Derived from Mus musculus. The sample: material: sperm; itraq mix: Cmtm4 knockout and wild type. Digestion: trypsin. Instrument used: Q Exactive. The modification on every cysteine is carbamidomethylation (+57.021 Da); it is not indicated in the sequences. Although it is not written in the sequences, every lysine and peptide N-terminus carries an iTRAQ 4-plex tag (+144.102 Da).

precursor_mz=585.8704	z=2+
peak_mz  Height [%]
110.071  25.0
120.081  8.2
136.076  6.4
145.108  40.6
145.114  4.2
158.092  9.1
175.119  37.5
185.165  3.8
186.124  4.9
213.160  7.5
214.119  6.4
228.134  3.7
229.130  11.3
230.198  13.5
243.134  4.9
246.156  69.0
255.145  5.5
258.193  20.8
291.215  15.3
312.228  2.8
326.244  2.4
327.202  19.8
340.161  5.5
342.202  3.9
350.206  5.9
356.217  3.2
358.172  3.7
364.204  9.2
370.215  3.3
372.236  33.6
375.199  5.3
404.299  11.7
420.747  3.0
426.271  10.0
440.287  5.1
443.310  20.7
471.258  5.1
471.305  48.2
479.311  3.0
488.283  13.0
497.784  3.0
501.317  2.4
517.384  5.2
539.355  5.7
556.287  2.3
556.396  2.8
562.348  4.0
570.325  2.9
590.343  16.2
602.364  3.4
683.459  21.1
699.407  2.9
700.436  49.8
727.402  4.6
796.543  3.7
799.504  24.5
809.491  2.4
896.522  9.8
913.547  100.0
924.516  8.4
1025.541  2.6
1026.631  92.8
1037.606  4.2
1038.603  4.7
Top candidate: INVLVLEAR (0.99)
Elemental formula: C50[13C]3H95N14[15N]O14; Calculated mass: 1169.7254 Da; Precursor mass error: +0.7 ppm; Explained intensity: 68%; Backbone bonds with an ion: 7 of 8; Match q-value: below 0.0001; Protein's organism: Mus musculus
Peaks accounted for:
145.108,intact tag
158.092,y1-NH3
175.119,y1
185.165,internal VL-CO
186.124,internal NV-CO
213.160,internal VL
214.119,internal NV
229.130,y2-NH3
230.198,a1
243.134,internal LE
246.156,y2
258.193,b1
312.228,internal VLV
326.244,internal LVL
327.202,internal NVL
342.202,internal VLE
358.172,y3-NH3
372.236,b2
375.199,y3
426.271,internal NVLV
443.310,a3
471.258,y4-NH3
471.305,b3
488.283,y4
570.325,y5-NH3
683.459,b5
700.436,y6
796.543,b6
799.504,y7
896.522,y8-NH3
913.547,y8